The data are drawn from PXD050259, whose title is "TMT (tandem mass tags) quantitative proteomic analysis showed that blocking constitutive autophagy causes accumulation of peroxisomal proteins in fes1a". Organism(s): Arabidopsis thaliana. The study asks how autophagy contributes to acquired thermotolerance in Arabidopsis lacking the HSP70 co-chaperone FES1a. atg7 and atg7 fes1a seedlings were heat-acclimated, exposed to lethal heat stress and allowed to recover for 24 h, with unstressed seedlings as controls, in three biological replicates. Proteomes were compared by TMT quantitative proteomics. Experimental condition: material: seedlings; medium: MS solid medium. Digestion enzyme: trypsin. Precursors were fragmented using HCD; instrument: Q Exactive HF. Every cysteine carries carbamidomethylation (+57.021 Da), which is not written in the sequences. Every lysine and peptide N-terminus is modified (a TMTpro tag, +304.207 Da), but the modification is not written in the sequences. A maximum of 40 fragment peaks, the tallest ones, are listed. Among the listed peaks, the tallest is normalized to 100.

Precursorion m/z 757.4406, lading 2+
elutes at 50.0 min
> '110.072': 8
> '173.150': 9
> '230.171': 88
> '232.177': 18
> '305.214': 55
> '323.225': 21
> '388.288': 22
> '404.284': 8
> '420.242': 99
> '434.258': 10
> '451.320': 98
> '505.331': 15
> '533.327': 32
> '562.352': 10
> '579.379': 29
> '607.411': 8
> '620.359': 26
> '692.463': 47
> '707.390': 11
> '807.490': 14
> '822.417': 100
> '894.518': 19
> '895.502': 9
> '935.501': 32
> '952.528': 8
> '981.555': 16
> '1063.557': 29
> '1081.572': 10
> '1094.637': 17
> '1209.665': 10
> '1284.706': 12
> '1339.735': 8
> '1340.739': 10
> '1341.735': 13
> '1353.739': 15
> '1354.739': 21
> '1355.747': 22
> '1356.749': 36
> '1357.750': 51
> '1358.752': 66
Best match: DLSSDLQK 99%
Elemental formula: C53[13C]14H114N12[15N]4O22
Theoretical neutral mass: 1512.8645 Da
Matched intensity: 57%
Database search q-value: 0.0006
Precursor neutral mass: 1512.867 Da
Order taken from the database: none
Fragment assignments: cleaved tag (305.214); b1 (420.242); y1 (451.320); a2 (505.331); b2 (533.327); y2-NH3 (562.352); y2 (579.379); b3 (620.359); y3 (692.463); b4 (707.390); y4 (807.490); b5 (822.417); y5 (894.518); b6 (935.501); y6 (981.555); b7 (1063.557); y7 (1094.637)